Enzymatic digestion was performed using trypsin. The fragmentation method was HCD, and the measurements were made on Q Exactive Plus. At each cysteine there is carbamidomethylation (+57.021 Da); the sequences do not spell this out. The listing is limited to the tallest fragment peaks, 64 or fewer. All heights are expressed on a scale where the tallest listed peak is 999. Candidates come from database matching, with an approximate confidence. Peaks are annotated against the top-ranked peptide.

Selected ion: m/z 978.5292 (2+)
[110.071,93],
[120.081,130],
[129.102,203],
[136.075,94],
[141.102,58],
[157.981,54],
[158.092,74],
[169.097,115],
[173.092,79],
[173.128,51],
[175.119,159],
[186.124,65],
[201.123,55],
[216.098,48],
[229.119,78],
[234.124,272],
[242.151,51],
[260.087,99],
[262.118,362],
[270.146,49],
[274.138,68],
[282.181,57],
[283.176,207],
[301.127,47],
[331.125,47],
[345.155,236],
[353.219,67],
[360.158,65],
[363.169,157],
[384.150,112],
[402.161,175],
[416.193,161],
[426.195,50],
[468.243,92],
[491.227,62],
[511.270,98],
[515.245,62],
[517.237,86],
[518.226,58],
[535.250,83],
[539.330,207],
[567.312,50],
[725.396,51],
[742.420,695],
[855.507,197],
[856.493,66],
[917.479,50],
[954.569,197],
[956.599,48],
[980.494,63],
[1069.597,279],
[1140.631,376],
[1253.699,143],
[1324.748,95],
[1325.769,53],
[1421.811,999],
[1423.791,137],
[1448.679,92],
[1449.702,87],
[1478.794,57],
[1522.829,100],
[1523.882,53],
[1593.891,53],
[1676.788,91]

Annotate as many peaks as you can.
{"y1 +R": 175.119, "y6": 742.420, "y7 +L": 855.507, "y8 +V": 954.569, "y9 +D": 1069.597, "y10 +A": 1140.631, "y12 +AL": 1324.748, "y13 +P": 1421.811, "y15 +AT": 1593.891, "b2 +NF": 262.118, "b3 +T": 363.169, "b5 +AT": 535.250, "y1-17": 158.092, "y6-17": 725.396, "b3-18": 345.155, "b4-18": 416.193, "b5-18": 517.237, "b5-17": 518.226, "a2": 234.124, "internal PA-28": 141.102, "internal PA": 169.097, "internal TA": 173.092, "internal LQ": 242.151, "internal ATP": 270.146, "internal TAT": 274.138, "internal PAL": 282.181, "internal PALA": 353.219, "internal PALAD": 468.243, "internal PALADV": 567.312, "imm F": 120.081}

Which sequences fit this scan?
NFTATPALADVLPQTLQR
Match probability: 99%